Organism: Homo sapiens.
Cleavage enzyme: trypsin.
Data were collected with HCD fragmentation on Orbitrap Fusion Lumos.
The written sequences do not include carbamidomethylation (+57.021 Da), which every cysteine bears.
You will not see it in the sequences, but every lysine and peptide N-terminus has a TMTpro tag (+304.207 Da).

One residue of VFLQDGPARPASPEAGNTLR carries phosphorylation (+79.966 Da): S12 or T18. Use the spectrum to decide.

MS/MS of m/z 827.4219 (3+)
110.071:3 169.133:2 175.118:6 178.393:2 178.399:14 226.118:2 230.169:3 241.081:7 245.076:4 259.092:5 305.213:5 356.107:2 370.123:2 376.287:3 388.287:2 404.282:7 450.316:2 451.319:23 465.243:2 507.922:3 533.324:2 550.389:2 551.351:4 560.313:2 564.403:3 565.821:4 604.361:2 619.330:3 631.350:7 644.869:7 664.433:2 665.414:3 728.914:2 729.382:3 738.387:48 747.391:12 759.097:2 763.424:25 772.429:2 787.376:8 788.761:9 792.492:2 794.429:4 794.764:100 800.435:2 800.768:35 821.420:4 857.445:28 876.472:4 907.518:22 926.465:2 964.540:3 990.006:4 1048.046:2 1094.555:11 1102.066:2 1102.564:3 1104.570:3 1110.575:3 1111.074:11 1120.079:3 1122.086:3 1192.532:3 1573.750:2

So it is S12: VFLQDGPARPAS(ph)PEAGNTLR. Putting the modification on S12 matches y(5) at 560.313, y(6) at 631.350 and y(8) at 857.445; putting it on T18 does not.

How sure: secure
Ions assigned: 175.12 -> y(1) +R, 560.31 -> y(5), 631.35 -> y(6) +A, 857.45 -> y(8) +PE, 1192.53 -> y(11) +PAS(ph), 1573.75 -> y(15), 787.38 -> y(15)++, 404.28 -> b(1) +V, 551.35 -> b(2) +F, 664.43 -> b(3) +L, 792.49 -> b(4) +Q, 907.52 -> b(5) +D, 964.54 -> b(6) +G, 644.87 -> b(9)++ +PAR, 728.91 -> b(11)++ +PA, 926.47 -> y(9)-H3PO4, 1094.56 -> y(11)-H3PO4, 738.39 -> y(15)-H3PO4++, 990.01 -> y(19)-H3PO4++, 763.42 -> b(12)-H3PO4++, 876.47 -> b(14)-H3PO4++, 1048.05 -> b(18)-H3PO4++, 376.29 -> a(1), 794.76 -> p-H3PO4+++, 821.42 -> p-H2O+++, 226.12 -> int(GPA), 305.21 -> tag ion